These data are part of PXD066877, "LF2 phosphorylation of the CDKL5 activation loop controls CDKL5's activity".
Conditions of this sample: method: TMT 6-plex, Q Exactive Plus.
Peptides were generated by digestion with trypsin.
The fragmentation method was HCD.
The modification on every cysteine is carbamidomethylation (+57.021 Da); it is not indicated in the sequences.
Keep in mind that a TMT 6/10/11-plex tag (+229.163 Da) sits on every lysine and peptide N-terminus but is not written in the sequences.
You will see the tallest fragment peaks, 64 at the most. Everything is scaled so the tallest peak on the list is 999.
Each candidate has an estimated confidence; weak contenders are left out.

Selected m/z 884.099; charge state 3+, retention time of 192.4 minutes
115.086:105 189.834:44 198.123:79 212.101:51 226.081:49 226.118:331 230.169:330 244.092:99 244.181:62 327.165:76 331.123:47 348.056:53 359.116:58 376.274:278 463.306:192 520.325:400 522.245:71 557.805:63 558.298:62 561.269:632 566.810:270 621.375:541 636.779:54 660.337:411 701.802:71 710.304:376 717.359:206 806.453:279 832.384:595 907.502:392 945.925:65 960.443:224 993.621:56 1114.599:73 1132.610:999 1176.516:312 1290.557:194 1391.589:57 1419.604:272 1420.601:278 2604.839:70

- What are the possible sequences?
  ESDVGDQTDNEVPQTGQTGSK
Assignment confidence: 99%

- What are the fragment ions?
  1132.610 → y9
561.269 → b3
832.384 → b6
621.375 → y4
660.337 → b4
520.325 → y3
907.502 → y7
226.118 → int(PQ)
230.169 → tag ion
1176.516 → b9
806.453 → y6
376.274 → y1
1420.601 → b11+i
1419.604 → b11
566.810 → y9²⁺
960.443 → b7
717.359 → b5
1290.557 → b10
463.306 → y2
244.092 → int(DQ)
198.123 → int(PQ-CO)
327.165 → int(PQT)
1114.599 → y9-H2O
557.805 → y9-H2O²⁺
558.298 → y9-NH3²⁺
359.116 → int(DNE)
331.123 → int(TDN)